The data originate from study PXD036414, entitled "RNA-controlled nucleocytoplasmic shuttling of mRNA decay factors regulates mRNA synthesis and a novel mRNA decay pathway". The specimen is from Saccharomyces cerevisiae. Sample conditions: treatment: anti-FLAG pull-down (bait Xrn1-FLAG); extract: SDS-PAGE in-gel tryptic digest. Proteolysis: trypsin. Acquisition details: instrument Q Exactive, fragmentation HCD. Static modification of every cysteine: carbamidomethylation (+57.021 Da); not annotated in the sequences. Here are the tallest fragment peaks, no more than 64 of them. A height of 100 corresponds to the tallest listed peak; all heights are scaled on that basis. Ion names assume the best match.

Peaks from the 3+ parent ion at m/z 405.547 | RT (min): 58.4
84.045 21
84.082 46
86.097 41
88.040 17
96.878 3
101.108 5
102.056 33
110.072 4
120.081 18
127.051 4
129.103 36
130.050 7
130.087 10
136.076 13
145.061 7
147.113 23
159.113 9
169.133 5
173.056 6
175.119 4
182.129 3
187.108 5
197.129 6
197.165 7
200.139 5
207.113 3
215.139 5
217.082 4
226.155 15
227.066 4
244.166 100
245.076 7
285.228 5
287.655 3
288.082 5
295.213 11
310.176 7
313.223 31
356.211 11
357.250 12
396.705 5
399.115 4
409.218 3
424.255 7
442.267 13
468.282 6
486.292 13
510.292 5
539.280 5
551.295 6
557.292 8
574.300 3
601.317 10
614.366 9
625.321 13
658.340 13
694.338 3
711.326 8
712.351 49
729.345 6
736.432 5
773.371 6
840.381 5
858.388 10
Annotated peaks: 84.05 [imm(E-H2O)], 84.08 [imm(K-NH3)], 86.10 [imm(L/I)], 88.04 [imm(D)], 101.11 [a1], 102.06 [imm(E)], 129.10 [y1-H2O], 130.09 [y1-NH3], 145.06 [int(N(deam)G-CO)], 147.11 [y1], 173.06 [int(N(deam)G)], 182.13 [b2-H2O], 200.14 [b2], 217.08 [int(EN(deam)-CO)], 226.16 [y2-H2O], 227.07 [int(EN(deam)-H2O)], 244.17 [y2], 245.08 [int(EN(deam))], 285.23 [a3], 288.08 [int(N(deam)GD)], 295.21 [b3-H2O], 313.22 [b3], 357.25 [y3], 424.26 [b4-H2O], 442.27 [b4], 468.28 [y4-H2O], 486.29 [y4], 539.28 [b5-H2O], 557.29 [b5], 601.32 [y5], 658.34 [y6], 711.33 [b7-H2O], 729.35 [b7], 773.37 [y7], 840.38 [b8-H2O], 858.39 [b8]
Best match: KAIEN(deam)GDEIPK
Estimated probability: 0.99
PTMs: deamidation on N5
Intensity explained: 72%
Bond coverage: 9 of 10
Stretches of unproven order: K1-A2